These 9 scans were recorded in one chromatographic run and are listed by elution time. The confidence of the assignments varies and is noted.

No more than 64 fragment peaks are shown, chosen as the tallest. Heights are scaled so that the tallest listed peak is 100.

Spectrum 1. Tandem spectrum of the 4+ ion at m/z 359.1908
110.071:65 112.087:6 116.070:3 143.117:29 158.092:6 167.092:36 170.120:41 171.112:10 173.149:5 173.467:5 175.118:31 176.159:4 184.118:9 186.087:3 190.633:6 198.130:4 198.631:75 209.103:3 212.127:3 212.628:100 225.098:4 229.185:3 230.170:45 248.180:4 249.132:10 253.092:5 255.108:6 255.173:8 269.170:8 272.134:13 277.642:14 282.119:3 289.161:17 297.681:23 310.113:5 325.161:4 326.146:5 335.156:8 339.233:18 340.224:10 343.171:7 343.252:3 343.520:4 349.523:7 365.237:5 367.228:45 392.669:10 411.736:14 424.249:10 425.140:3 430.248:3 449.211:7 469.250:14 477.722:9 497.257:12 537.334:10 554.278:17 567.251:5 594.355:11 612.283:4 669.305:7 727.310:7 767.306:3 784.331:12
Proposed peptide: [TMT6plex]-HLGLDDH[Carbamidomethyl]ANR
ID confidence: tentative
Lower-ranked matches: [TMT6plex]-HLGLDD[Carbamidomethyl]HANR (doubtful); [TMT6plex]-HLGLD[Carbamidomethyl]DHANR (doubtful); [TMT6plex]-H[Carbamidomethyl]LGLDDHANR (doubtful)
Same sequence; the site is what is uncertain.
Peaks accounted for (top candidate):
110.071 65 imm. H
112.087 6 imm. R-NH3
116.070 3 ?
143.117 29 ?
158.092 6 y1-NH3
167.092 36 ?
170.120 41 ?
171.112 10 ?
173.149 5 ?
173.467 5 ?
175.118 31 y1
176.159 4 ?
184.118 9 b1 2+
186.087 3 ?
190.633 6 ?
198.130 4 ?
198.631 75 ?
209.103 3 ?
212.127 3 ?
212.628 100 ?
225.098 4 ?
229.185 3 ?
230.170 45 tag ion
248.180 4 ?
249.132 10 ?
253.092 5 ?
255.108 6 ?
255.173 8 ?
269.170 8 b3 2+
272.134 13 y2-NH3
277.642 14 y4 2+
282.119 3 ?
289.161 17 y2
297.681 23 ?
310.113 5 ?
325.161 4 ?
326.146 5 ?
335.156 8 y5 2+
339.233 18 a1
340.224 10 ?
343.171 7 y3-NH3
343.252 3 ?
343.520 4 ?
349.523 7 ?
365.237 5 ?
367.228 45 b1
392.669 10 y6 2+
411.736 14 ?
424.249 10 ?
425.140 3 DDH[Carbamidomethyl] internal
430.248 3 ?
449.211 7 y7 2+
469.250 14 ?
477.722 9 y8 2+
497.257 12 ?
537.334 10 b3
554.278 17 y4
567.251 5 ?
594.355 11 ?
612.283 4 ?
669.305 7 y5
727.310 7 ?
767.306 3 y6-NH3
784.331 12 y6

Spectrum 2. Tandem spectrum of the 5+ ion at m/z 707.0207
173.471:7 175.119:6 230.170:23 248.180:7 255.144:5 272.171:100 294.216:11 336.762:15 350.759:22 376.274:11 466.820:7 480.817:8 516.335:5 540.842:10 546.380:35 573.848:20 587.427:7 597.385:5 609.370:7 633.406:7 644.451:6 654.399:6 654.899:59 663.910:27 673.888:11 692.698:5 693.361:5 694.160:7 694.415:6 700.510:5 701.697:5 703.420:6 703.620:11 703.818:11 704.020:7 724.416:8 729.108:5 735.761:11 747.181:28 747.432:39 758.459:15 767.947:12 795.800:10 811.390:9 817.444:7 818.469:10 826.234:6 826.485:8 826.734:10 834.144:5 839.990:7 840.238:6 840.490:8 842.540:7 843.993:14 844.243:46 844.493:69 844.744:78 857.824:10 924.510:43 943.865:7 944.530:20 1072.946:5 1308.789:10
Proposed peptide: [TMT6plex]-K[TMT6plex]IPYADAETGETIK[TMT6plex]PNK[TMT6plex]PN[Deamidated]GIK[TMT6plex]
ID confidence: fairly confident
Matched intensity: 37%
From protein: UDP-N-acetylglucosamine diphosphorylase (CTHT_0058610, G0SCW5)
Position in protein: 366-387
Taxon: Chaetomium thermophilum
Peaks accounted for:
173.471 7 ?
175.119 6 ?
230.170 23 tag ion
248.180 7 ?
255.144 5 ?
272.171 100 ?
294.216 11 b1 2+
336.762 15 ?
350.759 22 b2 2+
376.274 11 y1
466.820 7 ?
480.817 8 b4 2+
516.335 5 b5 2+
540.842 10 ?
546.380 35 y3
573.848 20 b6 2+
587.427 7 b1
597.385 5 ?
609.370 7 b7 2+
633.406 7 y11 3+
644.451 6 ?
654.399 6 ?
654.899 59 ?
663.910 27 y8 2+
673.888 11 b8 2+
692.698 5 ?
693.361 5 ?
694.160 7 ?
694.415 6 ?
700.510 5 b2
701.697 5 ?
703.420 6 prec-H2O 5+
703.620 11 prec-NH3 5+
703.818 11 prec-NH3 5+ M+1
704.020 7 prec-NH3 5+ M+2
724.416 8 b9 2+
729.108 5 y14 3+
735.761 11 b14 3+
747.181 28 ?
747.432 39 ?
758.459 15 y5
767.947 12 ?
795.800 10 y16 3+
811.390 9 ?
817.444 7 b11 2+
818.469 10 ?
826.234 6 ?
826.485 8 ?
826.734 10 ?
834.144 5 y17 3+
839.990 7 ?
840.238 6 ?
840.490 8 ?
842.540 7 y9 2+
843.993 14 ?
844.243 46 ?
844.493 69 ?
844.744 78 ?
857.824 10 y18 3+
924.510 43 b13 2+
943.865 7 ?
944.530 20 y20 3+
1072.946 5 ?
1308.789 10 ?

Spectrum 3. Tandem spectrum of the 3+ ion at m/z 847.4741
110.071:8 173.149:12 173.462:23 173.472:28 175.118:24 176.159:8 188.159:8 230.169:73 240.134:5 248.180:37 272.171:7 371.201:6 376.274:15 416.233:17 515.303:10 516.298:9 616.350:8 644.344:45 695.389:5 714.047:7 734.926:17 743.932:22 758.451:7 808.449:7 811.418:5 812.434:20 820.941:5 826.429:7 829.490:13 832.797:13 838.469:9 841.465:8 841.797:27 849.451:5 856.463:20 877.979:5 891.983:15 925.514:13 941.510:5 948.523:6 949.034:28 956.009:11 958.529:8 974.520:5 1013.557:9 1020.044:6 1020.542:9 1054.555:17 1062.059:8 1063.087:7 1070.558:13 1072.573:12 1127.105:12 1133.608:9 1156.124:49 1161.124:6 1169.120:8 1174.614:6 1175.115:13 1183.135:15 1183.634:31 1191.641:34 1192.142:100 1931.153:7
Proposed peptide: [TMT6plex]-GEVEPAIE[Carbamidomethyl]K[TMT6plex]NEAQQTLLR
ID confidence: leaning
Peaks accounted for:
110.071 8 ?
173.149 12 ?
173.462 23 ?
173.472 28 ?
175.118 24 y1
176.159 8 ?
188.159 8 ?
230.169 73 tag ion
240.134 5 ?
248.180 37 ?
272.171 7 ?
371.201 6 ?
376.274 15 ?
416.233 17 b2
515.303 10 b3
516.298 9 ?
616.350 8 a4
644.344 45 b4
695.389 5 ?
714.047 7 ?
734.926 17 b9 2+
743.932 22 ?
758.451 7 y6
808.449 7 y11 2+
811.418 5 ?
812.434 20 b6
820.941 5 ?
826.429 7 ?
829.490 13 y7
832.797 13 ?
838.469 9 ?
841.465 8 prec-H2O 3+
841.797 27 prec-NH3 3+
849.451 5 ?
856.463 20 b11 2+
877.979 5 ?
891.983 15 b12 2+
925.514 13 b7
941.510 5 y8-NH3
948.523 6 ?
949.034 28 y14 2+
956.009 11 b13 2+
958.529 8 y8
974.520 5 ?
1013.557 9 y15 2+
1020.044 6 b14 2+
1020.542 9 b14 2+ M+1
1054.555 17 y9-H2O
1062.059 8 b15-NH3 2+
1063.087 7 y16 2+
1070.558 13 b15 2+
1072.573 12 y9
1127.105 12 b16 2+
1133.608 9 ?
1156.124 49 ?
1161.124 6 ?
1169.120 8 ?
1174.614 6 ?
1175.115 13 ?
1183.135 15 ?
1183.634 31 ?
1191.641 34 ?
1192.142 100 ?
1931.153 7 ?

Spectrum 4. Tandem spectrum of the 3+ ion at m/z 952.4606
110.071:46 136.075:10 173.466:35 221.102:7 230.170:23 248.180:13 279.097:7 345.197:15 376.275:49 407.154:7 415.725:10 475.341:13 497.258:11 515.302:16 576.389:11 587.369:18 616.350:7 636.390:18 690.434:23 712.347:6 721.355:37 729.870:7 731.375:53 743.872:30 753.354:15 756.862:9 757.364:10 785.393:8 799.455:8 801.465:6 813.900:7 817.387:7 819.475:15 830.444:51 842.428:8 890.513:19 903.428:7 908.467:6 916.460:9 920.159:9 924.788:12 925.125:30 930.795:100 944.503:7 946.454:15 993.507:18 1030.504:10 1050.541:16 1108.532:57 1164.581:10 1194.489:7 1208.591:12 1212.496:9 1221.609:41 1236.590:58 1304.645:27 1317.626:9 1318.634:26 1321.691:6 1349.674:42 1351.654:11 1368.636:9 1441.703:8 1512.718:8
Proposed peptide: [TMT6plex]-DGLTDVYDQIHM[Oxidation]GNC[Carbamidomethyl]AENTVK[TMT6plex] picked at isotope +1
ID confidence: confident
Matched intensity: 72%
From protein: acetyl-CoA C-acetyltransferase (CTHT_0034340, G0S665)
Position in protein: 178-198
Taxon: Chaetomium thermophilum
Peaks accounted for:
110.071 46 imm. H
136.075 10 imm. Y
173.466 35 ?
221.102 7 ?
230.170 23 tag ion
248.180 13 ?
279.097 7 YD internal
345.197 15 b1
376.275 49 y1
407.154 7 YDQ internal
415.725 10 ?
475.341 13 y2
497.258 11 ?
515.302 16 b3
576.389 11 y3
587.369 18 ?
616.350 7 b4
636.390 18 ?
690.434 23 y4
712.347 6 ?
721.355 37 y11-CH4SO 2+
729.870 7 ?
731.375 53 b5
743.872 30 b11 2+
753.354 15 y11 2+
756.862 9 ?
757.364 10 ?
785.393 8 ?
799.455 8 ?
801.465 6 y5-H2O
813.900 7 ?
817.387 7 b12 2+
819.475 15 y5
830.444 51 b6
842.428 8 ?
890.513 19 y6
903.428 7 ?
908.467 6 ?
916.460 9 ?
920.159 9 ?
924.788 12 ?
925.125 30 ?
930.795 100 prec-CH4SO 3+
944.503 7 ?
946.454 15 prec-NH3 3+
993.507 18 b7
1030.504 10 ?
1050.541 16 y7
1108.532 57 b8
1164.581 10 y8
1194.489 7 ?
1208.591 12 a9
1212.496 9 ?
1221.609 41 y9
1236.590 58 b9
1304.645 27 y10-CH4SO
1317.626 9 ?
1318.634 26 ?
1321.691 6 ?
1349.674 42 b10
1351.654 11 ?
1368.636 9 y10
1441.703 8 y11-CH4SO
1512.718 8 ?

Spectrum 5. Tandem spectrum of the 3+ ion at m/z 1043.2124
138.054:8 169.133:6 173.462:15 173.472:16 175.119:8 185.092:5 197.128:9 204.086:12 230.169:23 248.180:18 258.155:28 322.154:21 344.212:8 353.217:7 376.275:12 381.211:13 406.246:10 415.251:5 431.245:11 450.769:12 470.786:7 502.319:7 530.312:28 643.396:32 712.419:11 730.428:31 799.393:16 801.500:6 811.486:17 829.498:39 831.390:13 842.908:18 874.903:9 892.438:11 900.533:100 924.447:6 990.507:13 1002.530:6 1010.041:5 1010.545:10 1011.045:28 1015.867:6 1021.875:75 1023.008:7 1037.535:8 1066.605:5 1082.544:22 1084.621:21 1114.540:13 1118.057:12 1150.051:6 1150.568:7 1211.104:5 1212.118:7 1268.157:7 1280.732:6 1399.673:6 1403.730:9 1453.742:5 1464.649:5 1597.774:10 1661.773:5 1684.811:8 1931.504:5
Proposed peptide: [TMT6plex]-NSVISVAPSPVVSPTGGYFATGSGDM[Oxidation]RAR picked at isotope +2
ID confidence: fairly confident
Matched intensity: 40%
From protein: Putative transcriptional repressor protein (CTHT_0070220, G0SHJ3)
Position in protein: 585-613
Taxon: Chaetomium thermophilum
Peaks accounted for:
138.054 8 ?
169.133 6 ?
173.462 15 ?
173.472 16 ?
175.119 8 y1
185.092 5 ?
197.128 9 ?
204.086 12 ?
230.169 23 tag ion
248.180 18 ?
258.155 28 ?
322.154 21 ?
344.212 8 b1
353.217 7 ?
376.275 12 ?
381.211 13 PSPV internal
406.246 10 ?
415.251 5 ?
431.245 11 b2
450.769 12 ?
470.786 7 ?
502.319 7 a3
530.312 28 b3
643.396 32 b4
712.419 11 b5-H2O
730.428 31 b5
799.393 16 ?
801.500 6 a6
811.486 17 b6-H2O
829.498 39 b6
831.390 13 ?
842.908 18 ?
874.903 9 ?
892.438 11 ?
900.533 100 b7
924.447 6 ?
990.507 13 ?
1002.530 6 ?
1010.041 5 ?
1010.545 10 ?
1011.045 28 ?
1015.867 6 ?
1021.875 75 ?
1023.008 7 ?
1037.535 8 ?
1066.605 5 b9-H2O
1082.544 22 ?
1084.621 21 b9
1114.540 13 ?
1118.057 12 ?
1150.051 6 ?
1150.568 7 ?
1211.104 5 ?
1212.118 7 ?
1268.157 7 ?
1280.732 6 b11
1399.673 6 ?
1403.730 9 ?
1453.742 5 ?
1464.649 5 ?
1597.774 10 ?
1661.773 5 ?
1684.811 8 ?
1931.504 5 ?

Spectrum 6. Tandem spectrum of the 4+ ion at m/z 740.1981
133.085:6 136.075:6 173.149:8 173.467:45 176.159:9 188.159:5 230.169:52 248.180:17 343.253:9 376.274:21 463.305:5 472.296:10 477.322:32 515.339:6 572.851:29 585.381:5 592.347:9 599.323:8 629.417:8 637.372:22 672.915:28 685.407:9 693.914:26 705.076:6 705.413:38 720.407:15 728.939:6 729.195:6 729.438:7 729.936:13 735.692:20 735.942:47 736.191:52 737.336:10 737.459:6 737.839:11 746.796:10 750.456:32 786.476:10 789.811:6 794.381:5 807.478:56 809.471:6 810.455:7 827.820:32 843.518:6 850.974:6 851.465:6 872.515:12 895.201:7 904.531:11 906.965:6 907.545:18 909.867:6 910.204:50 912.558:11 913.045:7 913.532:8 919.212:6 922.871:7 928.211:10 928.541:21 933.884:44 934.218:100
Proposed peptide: unknown

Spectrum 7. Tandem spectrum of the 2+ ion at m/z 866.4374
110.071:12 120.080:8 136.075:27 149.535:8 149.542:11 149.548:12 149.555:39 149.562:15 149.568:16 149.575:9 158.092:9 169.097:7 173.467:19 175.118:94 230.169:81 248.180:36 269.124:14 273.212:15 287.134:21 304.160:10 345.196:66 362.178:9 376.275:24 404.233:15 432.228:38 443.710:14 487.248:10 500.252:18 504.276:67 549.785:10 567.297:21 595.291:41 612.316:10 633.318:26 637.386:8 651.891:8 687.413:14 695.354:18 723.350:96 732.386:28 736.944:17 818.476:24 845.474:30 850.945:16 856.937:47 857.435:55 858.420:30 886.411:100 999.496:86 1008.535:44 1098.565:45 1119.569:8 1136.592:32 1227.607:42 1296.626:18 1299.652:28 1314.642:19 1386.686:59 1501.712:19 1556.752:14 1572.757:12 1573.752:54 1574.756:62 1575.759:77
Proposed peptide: [TMT6plex]-DSYQYLVESIER picked at isotope +1
ID confidence: fairly confident
Matched intensity: 68%
From protein: 2-methoxy-6-polyprenyl-1,4-benzoquinol methylase, mitochondrial (COQ5, G0S8V1)
Position in protein: 317-328
Taxon: Chaetomium thermophilum
Peaks accounted for:
110.071 12 ?
120.080 8 ?
136.075 27 imm. Y
149.535 8 ?
149.542 11 ?
149.548 12 ?
149.555 39 ?
149.562 15 ?
149.568 16 ?
149.575 9 ?
158.092 9 y1-NH3
169.097 7 ?
173.467 19 ?
175.118 94 y1
230.169 81 tag ion
248.180 36 ?
269.124 14 ?
273.212 15 ?
287.134 21 y2-NH3
304.160 10 y2
345.196 66 b1
362.178 9 ?
376.275 24 ?
404.233 15 a2
432.228 38 b2
443.710 14 ?
487.248 10 y4-NH3
500.252 18 ?
504.276 67 y4
549.785 10 ?
567.297 21 a3
595.291 41 b3
612.316 10 ?
633.318 26 y5
637.386 8 ?
651.891 8 ?
687.413 14 ?
695.354 18 a4
723.350 96 b4
732.386 28 y6
736.944 17 ?
818.476 24 ?
845.474 30 y7
850.945 16 ?
856.937 47 prec-H2O 2+
857.435 55 prec-NH3 2+
858.420 30 a5
886.411 100 b5
999.496 86 b6
1008.535 44 y8
1098.565 45 b7
1119.569 8 y9-NH3
1136.592 32 y9
1227.607 42 b8
1296.626 18 b9-H2O
1299.652 28 y10
1314.642 19 b9
1386.686 59 y11
1501.712 19 ?
1556.752 14 b11
1572.757 12 ?
1573.752 54 ?
1574.756 62 ?
1575.759 77 ?

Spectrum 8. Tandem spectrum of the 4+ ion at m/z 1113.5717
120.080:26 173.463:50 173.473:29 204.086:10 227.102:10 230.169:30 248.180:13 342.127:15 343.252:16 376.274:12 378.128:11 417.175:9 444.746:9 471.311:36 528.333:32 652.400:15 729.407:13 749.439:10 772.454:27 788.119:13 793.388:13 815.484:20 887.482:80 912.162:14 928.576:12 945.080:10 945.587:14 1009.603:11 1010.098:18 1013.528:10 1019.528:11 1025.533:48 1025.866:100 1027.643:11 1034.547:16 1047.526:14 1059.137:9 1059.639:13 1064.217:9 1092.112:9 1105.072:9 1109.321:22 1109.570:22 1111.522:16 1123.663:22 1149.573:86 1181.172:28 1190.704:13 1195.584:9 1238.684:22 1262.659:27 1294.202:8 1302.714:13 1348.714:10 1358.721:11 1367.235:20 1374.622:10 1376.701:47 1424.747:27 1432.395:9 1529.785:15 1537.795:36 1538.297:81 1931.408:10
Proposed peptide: [TMT6plex]-LQGPFDFDLNPEDEQDDEVELK[TMT6plex]DIYVIGEK[TMT6plex]PR picked at isotope +1
ID confidence: leaning
Lower-ranked matches: [TMT6plex]-LQGPFDFDLN[Deamidated]PEDEQDDEVELK[TMT6plex]DIYVIGEK[TMT6plex]PR (doubtful)
Either deamidation, or the instrument picked a heavier isotope.
From protein: Nucleoporin NUP82 (NUP82, G0S4F3)
Position in protein: 369-400
Taxon: Chaetomium thermophilum
Peaks accounted for (top candidate):
120.080 26 imm. F
173.463 50 ?
173.473 29 ?
204.086 10 ?
227.102 10 PE internal
230.169 30 tag ion
248.180 13 ?
342.127 15 PED internal
343.252 16 b1
376.274 12 ?
378.128 11 DFD internal
417.175 9 GPFD internal
444.746 9 ?
471.311 36 b2
528.333 32 b3
652.400 15 y9 2+
729.407 13 ?
749.439 10 y15 3+
772.454 27 b5
788.119 13 ?
793.388 13 ?
815.484 20 y5
887.482 80 b6
912.162 14 ?
928.576 12 y6
945.080 10 y12 2+
945.587 14 y12 2+ M+1
1009.603 11 y13 2+
1010.098 18 y13 2+ M+1
1013.528 10 ?
1019.528 11 ?
1025.533 48 y22 3+
1025.866 100 y22 3+ M+1
1027.643 11 y7
1034.547 16 b7
1047.526 14 ?
1059.137 9 y14 2+
1059.639 13 y14 2+ M+1
1064.217 9 ?
1092.112 9 ?
1105.072 9 ?
1109.321 22 ?
1109.570 22 ?
1111.522 16 ?
1123.663 22 y15 2+
1149.573 86 b8
1181.172 28 y16 2+
1190.704 13 y8
1195.584 9 ?
1238.684 22 y17 2+
1262.659 27 b9
1294.202 8 y18-NH3 2+
1302.714 13 y18 2+
1348.714 10 a10
1358.721 11 y19-NH3 2+
1367.235 20 y19 2+
1374.622 10 ?
1376.701 47 b10
1424.747 27 y20 2+
1432.395 9 ?
1529.785 15 ?
1537.795 36 y22 2+
1538.297 81 y22 2+ M+1
1931.408 10 ?

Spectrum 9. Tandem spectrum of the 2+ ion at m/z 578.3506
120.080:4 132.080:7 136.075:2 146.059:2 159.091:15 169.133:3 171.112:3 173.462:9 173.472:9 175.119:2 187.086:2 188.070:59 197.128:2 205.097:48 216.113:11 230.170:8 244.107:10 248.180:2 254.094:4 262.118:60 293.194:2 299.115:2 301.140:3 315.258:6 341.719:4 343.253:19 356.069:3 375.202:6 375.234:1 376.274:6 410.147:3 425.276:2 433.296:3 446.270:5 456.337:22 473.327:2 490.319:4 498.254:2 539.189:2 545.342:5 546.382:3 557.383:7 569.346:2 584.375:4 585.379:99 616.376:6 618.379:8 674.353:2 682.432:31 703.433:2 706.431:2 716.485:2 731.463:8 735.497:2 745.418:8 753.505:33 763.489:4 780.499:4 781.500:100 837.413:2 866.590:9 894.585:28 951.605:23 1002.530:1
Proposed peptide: [TMT6plex]-ILEPVLGW
ID confidence: confident
Matched intensity: 72%
From protein: Xylosidase-like protein (CTHT_0011440, G0S0W1)
Position in protein: 269-276
Taxon: Chaetomium thermophilum
Peaks accounted for:
120.080 4 ?
132.080 7 ?
136.075 2 ?
146.059 2 ?
159.091 15 imm. W
169.133 3 PV-CO internal
171.112 3 LG internal
173.462 9 ?
173.472 9 ?
175.119 2 ?
187.086 2 y1-H2O
188.070 59 ?
197.128 2 PV internal
205.097 48 y1
216.113 11 ?
230.170 8 tag ion
244.107 10 y2-H2O
248.180 2 ?
254.094 4 ?
262.118 60 y2
293.194 2 ?
299.115 2 ?
301.140 3 ?
315.258 6 a1
341.719 4 ?
343.253 19 b1
356.069 3 ?
375.202 6 y3
375.234 1 ?
376.274 6 ?
410.147 3 ?
425.276 2 ?
433.296 3 ?
446.270 5 ?
456.337 22 b2
473.327 2 ?
490.319 4 ?
498.254 2 ?
539.189 2 ?
545.342 5 ?
546.382 3 ?
557.383 7 a3
569.346 2 prec-H2O 2+
584.375 4 ?
585.379 99 b3
616.376 6 ?
618.379 8 ?
674.353 2 ?
682.432 31 b4
703.433 2 ?
706.431 2 ?
716.485 2 ?
731.463 8 ?
735.497 2 ?
745.418 8 ?
753.505 33 a5
763.489 4 b5-H2O
780.499 4 ?
781.500 100 b5
837.413 2 ?
866.590 9 a6
894.585 28 b6
951.605 23 b7
1002.530 1 ?

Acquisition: The analysed material came from Thermochaetoides thermophila. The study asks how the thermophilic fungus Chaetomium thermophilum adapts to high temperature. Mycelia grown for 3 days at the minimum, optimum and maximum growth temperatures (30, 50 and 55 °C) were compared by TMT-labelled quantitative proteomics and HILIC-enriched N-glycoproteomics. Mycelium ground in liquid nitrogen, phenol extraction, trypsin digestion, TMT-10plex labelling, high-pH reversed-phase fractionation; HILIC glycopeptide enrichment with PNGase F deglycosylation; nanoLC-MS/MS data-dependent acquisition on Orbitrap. Recorded for this sample: strain: CGMCC 3.17990; material: mycelium; medium: CCM medium; time: 3 days growth; temperature: 30, 50 and 55 °C mixed in one TMT set; fraction: 10. Digestion protease: trypsin. Fragment spectra were generated by HCD and measured on Q Exactive Plus.